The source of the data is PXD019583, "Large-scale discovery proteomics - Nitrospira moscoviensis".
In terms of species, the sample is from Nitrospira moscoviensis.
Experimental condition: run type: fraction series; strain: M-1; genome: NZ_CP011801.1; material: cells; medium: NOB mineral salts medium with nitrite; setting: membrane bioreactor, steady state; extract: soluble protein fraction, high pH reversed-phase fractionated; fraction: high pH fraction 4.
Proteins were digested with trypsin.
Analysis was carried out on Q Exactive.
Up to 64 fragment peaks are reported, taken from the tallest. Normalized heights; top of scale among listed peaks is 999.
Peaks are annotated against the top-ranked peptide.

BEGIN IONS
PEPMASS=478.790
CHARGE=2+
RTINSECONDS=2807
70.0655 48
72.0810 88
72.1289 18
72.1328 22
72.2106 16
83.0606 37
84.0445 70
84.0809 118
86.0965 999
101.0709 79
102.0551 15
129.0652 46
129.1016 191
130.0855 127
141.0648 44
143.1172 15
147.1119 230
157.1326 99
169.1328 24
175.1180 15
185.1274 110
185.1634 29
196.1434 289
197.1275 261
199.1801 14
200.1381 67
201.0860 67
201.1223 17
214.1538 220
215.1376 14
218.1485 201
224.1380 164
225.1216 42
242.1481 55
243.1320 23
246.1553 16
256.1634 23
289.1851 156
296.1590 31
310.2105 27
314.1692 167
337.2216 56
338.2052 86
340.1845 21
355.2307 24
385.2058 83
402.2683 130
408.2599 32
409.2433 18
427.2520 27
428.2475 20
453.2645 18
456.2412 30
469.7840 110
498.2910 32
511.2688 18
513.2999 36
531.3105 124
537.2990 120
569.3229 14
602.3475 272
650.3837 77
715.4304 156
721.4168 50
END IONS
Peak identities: immonium E-H2O = 84.0445, immonium K-NH3 = 84.0809, immonium L/I = 86.0965, a1 = 101.0709, immonium E = 102.0551, y1-H2O = 129.1016, y1-NH3 = 130.0855, y1 = 147.1119, internal LA-CO = 157.1326, internal LA = 185.1274, y2-H2O = 200.1381, internal AE = 201.0860, y2-NH3 = 201.1223, a2 = 214.1538, internal EL-CO = 215.1376, y2 = 218.1485, b2-H2O = 224.1380, b2-NH3 = 225.1216, b2 = 242.1481, internal EL = 243.1320, internal LAA = 256.1634, y3 = 289.1851, internal LAE-H2O = 296.1590, internal LAE = 314.1692, b3-H2O = 337.2216, b3-NH3 = 338.2052, b3 = 355.2307, internal AELA = 385.2058, y4 = 402.2683, b4-H2O = 408.2599, b4-NH3 = 409.2433, internal LLAE = 427.2520, prec-H2O++ = 469.7840, y5-H2O = 513.2999, y5 = 531.3105, b5-H2O = 537.2990, y6 = 602.3475, b6-H2O = 650.3837, y7 = 715.4304, b7-H2O = 721.4168
ID: QLLAELAAK [near certain, 99%]
Modified residues: none
Molecular formula: C43H77N11O13
Matched intensity: 80%
Protein: Pyruvate:ferredoxin oxidoreductase, beta subunit (porB, A0A0K2G8G1)
Position in protein: 277-285